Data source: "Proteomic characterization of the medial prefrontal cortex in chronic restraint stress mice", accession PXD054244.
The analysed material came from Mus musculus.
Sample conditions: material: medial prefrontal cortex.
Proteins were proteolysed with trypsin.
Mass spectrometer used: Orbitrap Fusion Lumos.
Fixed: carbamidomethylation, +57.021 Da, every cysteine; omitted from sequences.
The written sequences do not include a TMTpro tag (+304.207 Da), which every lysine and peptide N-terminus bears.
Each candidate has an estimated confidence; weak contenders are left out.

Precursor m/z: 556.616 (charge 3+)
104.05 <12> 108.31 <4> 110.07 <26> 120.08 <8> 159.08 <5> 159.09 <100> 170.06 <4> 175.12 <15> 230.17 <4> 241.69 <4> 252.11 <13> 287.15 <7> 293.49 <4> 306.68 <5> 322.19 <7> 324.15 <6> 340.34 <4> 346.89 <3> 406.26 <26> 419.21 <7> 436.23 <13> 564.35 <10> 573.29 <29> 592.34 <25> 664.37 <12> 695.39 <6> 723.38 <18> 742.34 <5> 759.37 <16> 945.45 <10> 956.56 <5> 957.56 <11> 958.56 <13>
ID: TWMWWHNFR
Conf.: 0.99
Formula: C75[13C]7H107N19[15N]2O15S; Theoretical neutral mass: 1666.8152 Da; Matched intensity: 82%; Taxon: Mus musculus
Peaks accounted for: y1 (175.12), y2 (322.19), y3 (436.23), y4 (573.29), y4++ (287.15), y5 (759.37), y6 (945.45), b1 (406.26), b2 (592.34), b3 (723.38), y3-NH3 (419.21), y5-NH3 (742.34), a2 (564.35), a3 (695.39), int HN (252.11), int WH (324.15), imm M (104.05), imm H (110.07), imm F (120.08), imm W (159.09)